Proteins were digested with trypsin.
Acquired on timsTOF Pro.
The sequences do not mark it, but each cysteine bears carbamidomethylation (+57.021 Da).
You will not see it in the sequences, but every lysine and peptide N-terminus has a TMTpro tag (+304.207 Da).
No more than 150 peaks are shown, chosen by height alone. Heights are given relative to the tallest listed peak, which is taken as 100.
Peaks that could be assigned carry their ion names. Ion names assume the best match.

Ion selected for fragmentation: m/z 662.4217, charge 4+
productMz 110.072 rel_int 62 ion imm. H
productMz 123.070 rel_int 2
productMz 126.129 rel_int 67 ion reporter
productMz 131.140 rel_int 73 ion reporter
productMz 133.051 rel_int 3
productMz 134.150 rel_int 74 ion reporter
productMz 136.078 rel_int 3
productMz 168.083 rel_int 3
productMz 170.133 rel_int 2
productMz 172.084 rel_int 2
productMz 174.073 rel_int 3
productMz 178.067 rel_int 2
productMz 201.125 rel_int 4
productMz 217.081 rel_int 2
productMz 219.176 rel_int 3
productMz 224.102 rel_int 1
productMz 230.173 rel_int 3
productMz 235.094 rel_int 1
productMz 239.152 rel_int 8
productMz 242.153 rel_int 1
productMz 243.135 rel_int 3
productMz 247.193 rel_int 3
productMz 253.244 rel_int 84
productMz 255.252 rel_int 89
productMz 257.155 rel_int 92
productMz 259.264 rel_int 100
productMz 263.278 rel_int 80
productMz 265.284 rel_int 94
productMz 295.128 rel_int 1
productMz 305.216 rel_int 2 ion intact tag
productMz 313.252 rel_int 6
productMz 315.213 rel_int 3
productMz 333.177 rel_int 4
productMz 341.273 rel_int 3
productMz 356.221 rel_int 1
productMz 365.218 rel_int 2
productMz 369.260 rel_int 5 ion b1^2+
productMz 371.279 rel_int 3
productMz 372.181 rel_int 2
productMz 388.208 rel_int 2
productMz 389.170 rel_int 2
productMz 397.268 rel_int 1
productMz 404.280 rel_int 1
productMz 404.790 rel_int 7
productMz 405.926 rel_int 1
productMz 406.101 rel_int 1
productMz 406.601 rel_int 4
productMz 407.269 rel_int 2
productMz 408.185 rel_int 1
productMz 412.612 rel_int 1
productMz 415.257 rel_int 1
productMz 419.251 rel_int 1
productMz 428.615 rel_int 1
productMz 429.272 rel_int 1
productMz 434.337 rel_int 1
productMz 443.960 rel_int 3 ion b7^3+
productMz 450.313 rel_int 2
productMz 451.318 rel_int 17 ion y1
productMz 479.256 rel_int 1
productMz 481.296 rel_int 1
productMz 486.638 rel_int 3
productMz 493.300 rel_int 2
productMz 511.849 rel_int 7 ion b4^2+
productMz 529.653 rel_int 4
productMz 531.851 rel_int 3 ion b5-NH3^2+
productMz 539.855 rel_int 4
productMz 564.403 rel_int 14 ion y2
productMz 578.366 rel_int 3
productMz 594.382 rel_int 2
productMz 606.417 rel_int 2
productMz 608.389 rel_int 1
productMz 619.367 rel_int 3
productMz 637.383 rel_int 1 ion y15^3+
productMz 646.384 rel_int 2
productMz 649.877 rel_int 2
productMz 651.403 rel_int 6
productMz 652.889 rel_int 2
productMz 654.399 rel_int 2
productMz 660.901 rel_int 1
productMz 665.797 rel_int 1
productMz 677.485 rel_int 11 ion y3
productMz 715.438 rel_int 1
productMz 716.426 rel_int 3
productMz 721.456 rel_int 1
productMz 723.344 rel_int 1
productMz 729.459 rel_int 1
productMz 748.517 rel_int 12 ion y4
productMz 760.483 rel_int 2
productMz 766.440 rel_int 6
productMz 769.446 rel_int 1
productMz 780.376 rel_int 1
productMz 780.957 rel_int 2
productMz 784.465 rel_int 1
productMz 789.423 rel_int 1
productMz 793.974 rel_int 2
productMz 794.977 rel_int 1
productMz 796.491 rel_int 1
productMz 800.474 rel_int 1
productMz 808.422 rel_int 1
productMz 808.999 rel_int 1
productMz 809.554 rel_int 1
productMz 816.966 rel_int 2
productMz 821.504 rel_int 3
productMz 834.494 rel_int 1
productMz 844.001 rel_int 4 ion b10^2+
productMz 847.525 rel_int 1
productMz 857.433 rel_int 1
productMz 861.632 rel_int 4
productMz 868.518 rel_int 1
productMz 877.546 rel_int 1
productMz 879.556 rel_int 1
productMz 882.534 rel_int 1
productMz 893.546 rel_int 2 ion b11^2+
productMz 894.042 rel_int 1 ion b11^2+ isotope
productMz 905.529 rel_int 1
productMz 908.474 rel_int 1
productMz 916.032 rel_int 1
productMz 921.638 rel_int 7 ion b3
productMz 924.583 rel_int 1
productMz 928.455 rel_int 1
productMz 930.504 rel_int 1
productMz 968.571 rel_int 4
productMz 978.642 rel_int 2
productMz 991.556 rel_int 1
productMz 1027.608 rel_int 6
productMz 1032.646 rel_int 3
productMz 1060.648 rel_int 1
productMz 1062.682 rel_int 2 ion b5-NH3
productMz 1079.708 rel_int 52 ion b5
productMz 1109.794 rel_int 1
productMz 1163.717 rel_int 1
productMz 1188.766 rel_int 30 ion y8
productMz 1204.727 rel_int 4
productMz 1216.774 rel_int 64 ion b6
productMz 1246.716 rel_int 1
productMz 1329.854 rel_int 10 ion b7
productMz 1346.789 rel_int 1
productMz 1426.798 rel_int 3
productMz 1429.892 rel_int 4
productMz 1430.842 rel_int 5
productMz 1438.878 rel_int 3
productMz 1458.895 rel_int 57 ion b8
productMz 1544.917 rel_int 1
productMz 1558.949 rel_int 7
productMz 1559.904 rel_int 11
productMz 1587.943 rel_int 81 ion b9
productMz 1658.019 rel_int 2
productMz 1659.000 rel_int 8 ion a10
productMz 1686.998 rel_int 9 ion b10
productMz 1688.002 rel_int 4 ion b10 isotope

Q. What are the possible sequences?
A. KALTGHLEEVVLALLK 0.99

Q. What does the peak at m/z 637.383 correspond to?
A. For m/z 637.383, the assignment is y15^3+: the last 15 residues (ALTGHLEEVVLALLK), charge 3+.